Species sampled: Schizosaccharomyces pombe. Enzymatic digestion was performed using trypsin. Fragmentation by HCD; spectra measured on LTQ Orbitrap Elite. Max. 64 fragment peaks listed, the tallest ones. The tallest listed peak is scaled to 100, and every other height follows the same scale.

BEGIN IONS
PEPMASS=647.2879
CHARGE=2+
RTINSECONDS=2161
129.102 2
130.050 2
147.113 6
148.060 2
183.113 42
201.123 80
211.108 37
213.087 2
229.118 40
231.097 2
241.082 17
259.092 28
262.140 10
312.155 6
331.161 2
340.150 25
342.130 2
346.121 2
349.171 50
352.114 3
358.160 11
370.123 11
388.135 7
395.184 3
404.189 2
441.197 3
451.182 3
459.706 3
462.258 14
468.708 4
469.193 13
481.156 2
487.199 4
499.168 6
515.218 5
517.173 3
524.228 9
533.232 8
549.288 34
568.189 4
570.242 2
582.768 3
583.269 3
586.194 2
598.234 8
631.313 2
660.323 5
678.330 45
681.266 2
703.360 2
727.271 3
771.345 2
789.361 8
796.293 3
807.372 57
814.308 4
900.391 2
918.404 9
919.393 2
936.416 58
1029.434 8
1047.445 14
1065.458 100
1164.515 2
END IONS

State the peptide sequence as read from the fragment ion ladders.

Precursor record: m/z 647.2879 | charge 2+ | neutral mass 1292.561 Da.

y fragments, read from the C-terminus, starting with one water and one proton (19.018):
y1 147.113: +128.095 = K
y2 262.140: +115.027 = D
y3 349.171: +87.031 = S
y4 462.258: +113.087 = L/I
y5 549.288: +87.030 = S
y6 678.330: +129.042 = E
y7 807.372: +129.042 = E
y8 936.416: +129.044 = E
y9 1065.458: +129.042 = E
y10 1164.515: +99.057 = V
Spacing between the final y ion and MH+: 129.05 = E

b ladder, starting at 1.007 for a proton, read from the N-terminus:
b2 229.118: +228.111 = a gap that fits D + L/I, or E + V, or M + P (order open)
b3 358.160: +129.042 = E
b4 487.199: +129.039 = E

Sequence matched: EVEEEESISDK (theoretical mass 1292.562 Da). The mass differences alone cannot distinguish L from I.

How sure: firm
Peaks accounted for: y(1) at 147.11, y(2) at 262.14, y(3) at 349.17, y(4) at 462.26, y(5) at 549.29, y(6) at 678.33, y(7) at 807.37, y(7)++ at 404.19, y(8) at 936.42, y(8)++ at 468.71, y(9) at 1065.46, y(9)++ at 533.23, y(10) at 1164.52, y(10)++ at 582.77, b(2) at 229.12, b(3) at 358.16, b(4) at 487.20, y(1)-H2O at 129.10, y(3)-H2O at 331.16, y(6)-H2O at 660.32, y(7)-H2O at 789.36, y(7)-H2O++ at 395.18, y(8)-H2O at 918.40, y(8)-NH3 at 919.39, y(8)-H2O++ at 459.71, y(9)-H2O at 1047.45, y(9)-H2O++ at 524.23, b(2)-H2O at 211.11, b(3)-H2O at 340.15, b(4)-H2O at 469.19, b(5)-H2O at 598.23, b(6)-H2O at 727.27, b(7)-H2O at 814.31, a(2) at 201.12, int(EE-CO) at 231.10, int(EE-H2O) at 241.08, int(EE) at 259.09, int(EES) at 346.12, int(EEE-H2O) at 370.12, int(EEE) at 388.14, int(EEEE) at 517.17, y(10)++ isotope at 583.27